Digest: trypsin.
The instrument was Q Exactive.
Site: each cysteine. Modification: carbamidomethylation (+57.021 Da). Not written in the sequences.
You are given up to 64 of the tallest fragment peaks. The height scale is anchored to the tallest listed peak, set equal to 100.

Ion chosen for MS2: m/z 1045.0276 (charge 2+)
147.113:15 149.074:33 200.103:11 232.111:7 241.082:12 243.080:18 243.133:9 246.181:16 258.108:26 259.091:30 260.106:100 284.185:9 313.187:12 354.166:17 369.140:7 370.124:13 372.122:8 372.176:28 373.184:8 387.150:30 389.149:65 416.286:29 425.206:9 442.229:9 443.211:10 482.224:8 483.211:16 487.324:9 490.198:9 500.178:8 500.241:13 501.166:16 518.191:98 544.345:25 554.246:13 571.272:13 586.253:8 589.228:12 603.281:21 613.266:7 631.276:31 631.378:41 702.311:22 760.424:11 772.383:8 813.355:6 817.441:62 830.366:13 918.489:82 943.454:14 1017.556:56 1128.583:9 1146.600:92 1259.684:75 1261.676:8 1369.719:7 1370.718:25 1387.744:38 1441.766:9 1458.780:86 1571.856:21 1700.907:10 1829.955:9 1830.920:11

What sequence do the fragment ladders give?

Precursor m/z 1045.0276, charge 2+, neutral mass 2088.041 Da.

Start at 19.018 (water plus a proton) and follow the y series from the C-terminus:
y1 147.113: +128.095 = K
y2 246.181: +99.068 = V
y4 416.286: +170.105 = maybe A + V, or G + L/I; order not shown
y5 487.324: +71.038 = A
y6 544.345: +57.021 = G
y7 631.378: +87.033 = S
y8 760.424: +129.046 = E
y9 817.441: +57.017 = G
y10 918.489: +101.048 = T
y11 1017.556: +99.067 = V
y12 1146.600: +129.044 = E
y13 1259.684: +113.084 = L/I
y14 1387.744: +128.060 = Q
y15 1458.780: +71.036 = A
y16 1571.856: +113.076 = L/I
y17 1700.907: +129.051 = E
y18 1829.955: +129.048 = E
The whole peptide (MH+) lies 259.09 above the last y ion, matching maybe C(+57.02) + V, or M + Q; order not shown

From the N-terminus, the b series, with one proton (1.007) as its origin:
b2 260.106: +259.099 = maybe C(+57.02) + V, or M + Q; order not shown
b3 389.149: +129.043 = E
b4 518.191: +129.042 = E
b5 631.276: +113.085 = L/I
b6 702.311: +71.035 = A
b7 830.366: +128.055 = Q
b8 943.454: +113.088 = L/I

Together the steps give <gap 259.099>EELAQLEVTGESGA<gap 170.105>VK, with each open stretch written as its mass. Leu and Ile weigh the same, so both are written L.

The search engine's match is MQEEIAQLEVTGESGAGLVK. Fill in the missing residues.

MQ accounts for the 259.099 gap (calc. 259.099).
GL accounts for the 170.105 gap (calc. 170.106).
Its calculated mass is 2088.041 Da, and the precursor gives 2088.041.

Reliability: firm, 99%
Peaks accounted for: y(1) at 147.113, y(2) at 246.181, y(4) at 416.286, y(5) at 487.324, y(6) at 544.345, y(7) at 631.378, y(8) at 760.424, y(9) at 817.441, y(10) at 918.489, y(11) at 1017.556, y(12) at 1146.600, y(13) at 1259.684, y(14) at 1387.744, y(15) at 1458.780, y(16) at 1571.856, y(17) at 1700.907, y(18) at 1829.955, b(2) at 260.106, b(3) at 389.149, b(4) at 518.191, b(5) at 631.276, b(6) at 702.311, b(7) at 830.366, b(8) at 943.454, y(12)-H2O at 1128.583, y(14)-NH3 at 1370.718, y(15)-NH3 at 1441.766, b(2)-NH3 at 243.080, b(3)-NH3 at 372.122, b(4)-H2O at 500.178, b(4)-NH3 at 501.166, b(5)-H2O at 613.266, a(2) at 232.111, a(4) at 490.198, a(5) at 603.281, int. AQ at 200.103, int. EE-H2O at 241.082, int. EI at 243.133, int. QE at 258.108, int. EE at 259.091, int. IAQ at 313.187, int. EEI-H2O at 354.166, int. QEE-H2O at 369.140, int. EEI at 372.176, int. QEE at 387.150, int. EIAQ at 442.229, int. EEIA at 443.211